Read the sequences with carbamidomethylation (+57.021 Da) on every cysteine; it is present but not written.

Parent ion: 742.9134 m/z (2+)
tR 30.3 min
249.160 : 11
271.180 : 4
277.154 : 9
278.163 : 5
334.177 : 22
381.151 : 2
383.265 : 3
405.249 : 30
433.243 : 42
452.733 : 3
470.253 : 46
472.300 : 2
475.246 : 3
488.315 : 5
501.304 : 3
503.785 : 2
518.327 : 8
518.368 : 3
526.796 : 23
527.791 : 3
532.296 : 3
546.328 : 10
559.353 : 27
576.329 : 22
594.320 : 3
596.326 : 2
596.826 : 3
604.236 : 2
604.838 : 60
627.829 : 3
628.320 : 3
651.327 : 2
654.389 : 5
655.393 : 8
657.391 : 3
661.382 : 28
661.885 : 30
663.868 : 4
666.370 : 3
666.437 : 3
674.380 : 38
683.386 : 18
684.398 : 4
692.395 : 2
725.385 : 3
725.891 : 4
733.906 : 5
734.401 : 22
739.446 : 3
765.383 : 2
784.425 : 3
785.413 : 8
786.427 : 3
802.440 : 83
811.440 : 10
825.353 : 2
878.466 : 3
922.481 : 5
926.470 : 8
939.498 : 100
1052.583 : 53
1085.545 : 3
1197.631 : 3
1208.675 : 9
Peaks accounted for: a2 at 249.160; b2 at 277.154; b3 at 334.177; int(HQD) at 381.151; int(LGVI) at 383.265; a4 at 405.249; b4 at 433.243; y8++ at 470.253; y4 at 488.315; y9++ at 526.796; b5 at 546.328; y5 at 559.353; y10++ at 576.329; y11-NH3++ at 596.326; y11-NH3++ M+1 at 596.826; y11++ at 604.838; a6 at 655.393; y12++ at 661.382; y12++ M+1 at 661.885; y6 at 674.380; b6 at 683.386; precursor-H2O++ at 733.906; precursor-NH3++ at 734.401; y7-H2O at 784.425; y7-NH3 at 785.413; y7 at 802.440; b7 at 811.440; y8-NH3 at 922.481; b8 at 926.470; y8 at 939.498; y9 at 1052.583; b11 at 1197.631; y11 at 1208.675
Candidates, best first:
1. YLGVIHQDASLLR - 99%
Calculated monoisotopic mass: 1483.8147 Da
Precursor error: -1.7 ppm
Explained intensity: 88%
Cleavages seen: 10 of 12
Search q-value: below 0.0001
Precursor neutral mass: 1483.812 Da
Residues the ladder does not order: S10-L11, L12-R13

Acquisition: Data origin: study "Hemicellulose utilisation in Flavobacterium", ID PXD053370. Species: Flavobacterium sp. F52. Sample details: strain: DSM2064 (UW101); material: whole cells; medium: minimal A medium with xyloglucan. For digestion, trypsin was used. What were the spectra measured on? Orbitrap Fusion.